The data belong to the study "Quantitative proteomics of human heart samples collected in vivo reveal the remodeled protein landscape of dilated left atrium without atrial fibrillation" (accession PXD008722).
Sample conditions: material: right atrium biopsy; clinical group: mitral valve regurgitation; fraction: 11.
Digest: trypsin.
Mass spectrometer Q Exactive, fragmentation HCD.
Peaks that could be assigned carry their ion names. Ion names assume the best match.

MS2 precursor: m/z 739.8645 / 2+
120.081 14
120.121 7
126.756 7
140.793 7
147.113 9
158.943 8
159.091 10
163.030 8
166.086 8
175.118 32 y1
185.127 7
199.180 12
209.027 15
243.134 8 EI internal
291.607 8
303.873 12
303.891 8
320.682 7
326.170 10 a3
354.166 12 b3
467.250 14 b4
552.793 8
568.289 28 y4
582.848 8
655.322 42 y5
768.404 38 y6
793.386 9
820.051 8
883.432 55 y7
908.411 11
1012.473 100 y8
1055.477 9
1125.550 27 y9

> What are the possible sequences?
[Gln->pyro-Glu]-QEIIEDLSYMVR - confident, 99%

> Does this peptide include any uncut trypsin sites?
Zero missed sites.

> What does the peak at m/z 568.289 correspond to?
The signal at m/z 568.289 corresponds to y4, namely the last 4 residues (YMVR), charge 1+.

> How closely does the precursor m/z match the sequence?
The calculated value is m/z 739.8634, and the resulting error is +1.5 ppm.

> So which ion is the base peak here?
Identity of m/z 1012.473: y8 - the last 8 residues (EDLSYMVR), charge 1+.